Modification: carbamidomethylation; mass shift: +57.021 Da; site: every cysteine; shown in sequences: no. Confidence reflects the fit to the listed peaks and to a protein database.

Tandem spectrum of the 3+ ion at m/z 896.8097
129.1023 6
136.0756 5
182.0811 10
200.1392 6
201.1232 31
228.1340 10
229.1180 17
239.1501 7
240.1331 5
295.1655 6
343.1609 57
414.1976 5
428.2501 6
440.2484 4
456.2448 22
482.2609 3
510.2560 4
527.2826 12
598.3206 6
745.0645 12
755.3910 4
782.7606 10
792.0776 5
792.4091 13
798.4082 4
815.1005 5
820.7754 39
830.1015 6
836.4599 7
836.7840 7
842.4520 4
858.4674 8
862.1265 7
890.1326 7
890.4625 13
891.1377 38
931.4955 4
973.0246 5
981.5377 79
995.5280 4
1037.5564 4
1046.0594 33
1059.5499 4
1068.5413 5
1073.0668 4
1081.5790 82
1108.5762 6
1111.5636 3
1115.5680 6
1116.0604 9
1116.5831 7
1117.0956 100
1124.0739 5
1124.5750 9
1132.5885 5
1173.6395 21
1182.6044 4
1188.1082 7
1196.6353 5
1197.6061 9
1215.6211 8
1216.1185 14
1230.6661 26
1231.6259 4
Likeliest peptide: DINLAAEPKVNRGKAGVKRSAAEMY (0.90)
Share of listed intensity explained: 74%
Backbone bonds with an ion: 10 of 24
Protein match: Heterogeneous nuclear ribonucleoproteins C1/C2 (HNRNPC, P07910)
Measured neutral mass: 2687.407 Da
Residues whose order the peaks leave open: P8-K14, G16-M24
Fragment assignments: 136.0756 = imm. Y, 182.0811 = y1, 200.1392 = KA internal, 201.1232 = a2, 228.1340 = IN internal, 229.1180 = b2, 343.1609 = b3, 428.2501 = a4, 456.2448 = b4, 510.2560 = b5-NH3, 527.2826 = b5, 598.3206 = b6, 782.7606 = y22+++, 820.7754 = y23+++, 858.4674 = y24+++, 891.1377 = parent-NH3+++, 973.0246 = y18-NH3++, 981.5377 = y18++, 1037.5564 = y19-NH3++, 1046.0594 = y19++, 1073.0668 = y20-NH3++, 1081.5790 = y20++, 1108.5762 = y21-NH3++, 1111.5636 = y10, 1117.0956 = y21++, 1173.6395 = y22++, 1182.6044 = y11, 1230.6661 = y23++

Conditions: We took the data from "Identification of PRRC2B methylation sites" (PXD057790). Origin (species): Homo sapiens. Anti-HA immunoprecipitation from HEK 293T cells; S-trap digestion with chymotrypsin, reduction and alkylation, Oasis HLB cleanup; nanoAcquity nanoLC on Q Exactive Plus, DDA Top10; Proteome Discoverer search for arginine methylation. Experimental condition: strain: HEK 293T; extract: chymotrypsin digest. The digestion used chymotrypsin. Frag. method: HCD.